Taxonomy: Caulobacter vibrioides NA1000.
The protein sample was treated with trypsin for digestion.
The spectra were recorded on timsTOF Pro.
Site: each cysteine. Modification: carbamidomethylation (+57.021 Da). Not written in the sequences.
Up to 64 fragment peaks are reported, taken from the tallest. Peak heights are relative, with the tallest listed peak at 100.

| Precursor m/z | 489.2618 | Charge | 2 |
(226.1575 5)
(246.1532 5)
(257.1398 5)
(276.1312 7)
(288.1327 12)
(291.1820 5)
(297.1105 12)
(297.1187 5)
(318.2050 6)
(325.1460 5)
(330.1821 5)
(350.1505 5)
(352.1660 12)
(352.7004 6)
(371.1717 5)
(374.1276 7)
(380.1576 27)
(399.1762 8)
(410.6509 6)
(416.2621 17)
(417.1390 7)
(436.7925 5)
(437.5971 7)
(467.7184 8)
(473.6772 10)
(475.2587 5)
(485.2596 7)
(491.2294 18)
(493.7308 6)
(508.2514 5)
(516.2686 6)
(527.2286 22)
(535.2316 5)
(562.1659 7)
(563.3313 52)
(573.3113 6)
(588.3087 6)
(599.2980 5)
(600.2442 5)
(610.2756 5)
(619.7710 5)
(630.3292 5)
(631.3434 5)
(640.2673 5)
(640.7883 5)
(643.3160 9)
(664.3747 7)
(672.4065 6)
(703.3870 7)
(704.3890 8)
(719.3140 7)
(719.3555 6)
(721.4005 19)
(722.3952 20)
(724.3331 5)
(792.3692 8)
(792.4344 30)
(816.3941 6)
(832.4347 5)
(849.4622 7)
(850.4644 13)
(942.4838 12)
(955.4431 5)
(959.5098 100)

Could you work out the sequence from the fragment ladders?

The precursor has m/z 489.2618 and charge 2+, which gives a neutral mass of 976.509 Da.

The y ions, taken from the C-terminus, build up from water plus a proton (19.018):
y2 246.1532: +227.1354 = a gap that fits A + R, or L/I + N, or Q + V (order open)
y4 416.2621: +170.1089 = a gap that fits A + V, or G + L/I (order open)
y5 563.3313: +147.0692 = F
y6 664.3747: +101.0434 = T
y7 721.4005: +57.0258 = G
y8 792.4344: +71.0339 = A
y9 849.4622: +57.0278 = G
Final y -> MH+: 128.05 = Q

These singly charged ions give only part of the sequence: QGAGTF(170.1089 Da)(227.1354 Da).

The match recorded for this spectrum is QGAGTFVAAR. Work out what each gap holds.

- VA: calculated 170.106, observed 170.1089
- AR: calculated 227.138, observed 227.1354
Calculated mass 976.509 Da; observed 976.509 Da.

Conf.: very strong
Annotated peaks: 246.1532 [y2], 297.1187 [b4-NH3], 416.2621 [y4], 563.3313 [y5], 643.3160 [b7-H2O], 664.3747 [y6], 703.3870 [y7-H2O], 721.4005 [y7], 792.4344 [y8], 832.4347 [y9-NH3], 849.4622 [y9]